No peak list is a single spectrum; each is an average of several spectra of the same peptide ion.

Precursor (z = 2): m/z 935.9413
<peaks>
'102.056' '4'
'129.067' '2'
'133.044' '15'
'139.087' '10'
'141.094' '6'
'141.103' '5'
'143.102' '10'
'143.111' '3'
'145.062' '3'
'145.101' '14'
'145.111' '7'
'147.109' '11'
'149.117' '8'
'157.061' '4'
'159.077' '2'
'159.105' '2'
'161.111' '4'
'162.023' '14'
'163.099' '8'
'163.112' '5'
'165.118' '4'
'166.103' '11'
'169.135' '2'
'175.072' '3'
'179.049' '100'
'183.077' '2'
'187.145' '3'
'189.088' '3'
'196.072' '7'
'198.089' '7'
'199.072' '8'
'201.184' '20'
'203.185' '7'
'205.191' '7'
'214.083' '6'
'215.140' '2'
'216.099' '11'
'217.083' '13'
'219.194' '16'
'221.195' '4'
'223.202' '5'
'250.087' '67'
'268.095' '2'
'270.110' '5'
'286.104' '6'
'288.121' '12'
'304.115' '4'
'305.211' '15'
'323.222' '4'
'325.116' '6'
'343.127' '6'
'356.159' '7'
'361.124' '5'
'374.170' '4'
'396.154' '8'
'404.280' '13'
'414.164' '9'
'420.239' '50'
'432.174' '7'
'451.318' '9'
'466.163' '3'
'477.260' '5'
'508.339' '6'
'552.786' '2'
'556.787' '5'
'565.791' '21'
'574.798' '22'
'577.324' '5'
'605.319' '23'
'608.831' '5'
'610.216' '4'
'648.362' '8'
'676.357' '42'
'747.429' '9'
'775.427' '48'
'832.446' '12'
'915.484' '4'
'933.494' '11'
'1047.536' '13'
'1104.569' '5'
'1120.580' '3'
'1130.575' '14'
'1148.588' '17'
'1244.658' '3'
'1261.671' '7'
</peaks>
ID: [iTRAQ8plex]-N[Deamidated]GQAVGTNTIGSSEAC[Carbamidomethyl]
Reliability: confident
Mods: an iTRAQ 8-plex tag on the N-terminus, deamidation on N1 and carbamidomethylation on C16
Molecular formula: C67[13C]7H123N22[15N]O31S
Monoisotopic mass: 1869.8681 Da
Intensity explained: 63%
Peaks accounted for:
179.049 y1
250.087 y2
420.239 b1
775.427 b5
676.357 b4
605.319 b3
1148.588 b9
133.044 imm. C(cam)
305.211 whole tag
1130.575 b9-H2O
1047.536 b8
217.083 int SE
832.446 b6
288.121 int SEA
216.099 int TN
933.494 b7
747.429 a5
199.072 int SE-H2O
648.362 a4
1261.671 b10
198.089 int TN-H2O
286.104 int SSE-H2O
477.260 b2
270.110 int SEA-H2O
577.324 a3
102.056 imm. E
915.484 b7-H2O
374.170 int GTNT
610.216 y6
157.061 int SS-H2O
304.115 int SSE
1244.658 b10-NH3
189.088 int SE-CO
466.163 y4
1120.580 a9
175.072 int SS
187.145 int TI-CO
145.062 int GS
215.140 int TI
159.077 int GT

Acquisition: Source species: Escherichia coli. Fragment ions were generated by HCD.